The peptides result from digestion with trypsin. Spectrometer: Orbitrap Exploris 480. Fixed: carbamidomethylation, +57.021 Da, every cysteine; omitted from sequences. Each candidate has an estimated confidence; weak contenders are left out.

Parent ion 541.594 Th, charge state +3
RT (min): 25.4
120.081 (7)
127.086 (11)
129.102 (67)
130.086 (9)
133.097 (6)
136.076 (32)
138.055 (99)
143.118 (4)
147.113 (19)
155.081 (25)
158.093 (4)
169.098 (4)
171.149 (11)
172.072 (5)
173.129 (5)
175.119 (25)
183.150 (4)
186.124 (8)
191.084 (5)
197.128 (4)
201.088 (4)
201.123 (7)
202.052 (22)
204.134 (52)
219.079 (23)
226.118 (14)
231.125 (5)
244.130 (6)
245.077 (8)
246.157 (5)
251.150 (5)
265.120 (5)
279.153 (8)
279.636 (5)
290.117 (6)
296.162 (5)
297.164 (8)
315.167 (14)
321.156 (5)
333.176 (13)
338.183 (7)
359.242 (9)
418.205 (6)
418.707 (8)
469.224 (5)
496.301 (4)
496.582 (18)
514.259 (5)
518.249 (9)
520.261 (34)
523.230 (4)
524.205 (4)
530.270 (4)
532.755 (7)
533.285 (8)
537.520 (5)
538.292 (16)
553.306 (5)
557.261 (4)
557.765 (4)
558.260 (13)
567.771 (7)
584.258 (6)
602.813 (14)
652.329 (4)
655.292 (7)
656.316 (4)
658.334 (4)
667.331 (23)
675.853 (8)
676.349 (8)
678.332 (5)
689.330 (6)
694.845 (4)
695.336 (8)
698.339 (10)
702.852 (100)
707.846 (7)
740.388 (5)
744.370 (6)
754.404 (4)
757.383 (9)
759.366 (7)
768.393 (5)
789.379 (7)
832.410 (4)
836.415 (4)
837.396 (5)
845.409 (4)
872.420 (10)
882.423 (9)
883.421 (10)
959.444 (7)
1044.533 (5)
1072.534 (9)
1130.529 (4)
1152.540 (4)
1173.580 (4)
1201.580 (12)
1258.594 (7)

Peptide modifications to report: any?
Yes. Mods: oxidation on M2.

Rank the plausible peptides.
  AM(+15.99)AEESRGELSIEGK | 99%

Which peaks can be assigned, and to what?
147.113 = y1; 204.134 = y2; 333.176 = y3; 533.285 = y5; 538.292 = y10(2+); 602.813 = y11(2+); 667.331 = y12(2+); 702.852 = y13(2+); 219.079 = b2; 290.117 = b3; 129.102 = y1-H2O; 130.086 = y1-NH3; 186.124 = y2-H2O; 315.167 = y3-H2O; 658.334 = y12-H2O(2+); 155.081 = b2-CH4SO; 226.118 = b3-CH4SO; 191.084 = a2; 520.261 = prec-CH4SO(3+)

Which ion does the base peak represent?
m/z 702.852 is assigned as y13(2+), that is, the last 13 residues (AEESRGELSIEGK), charge 2+.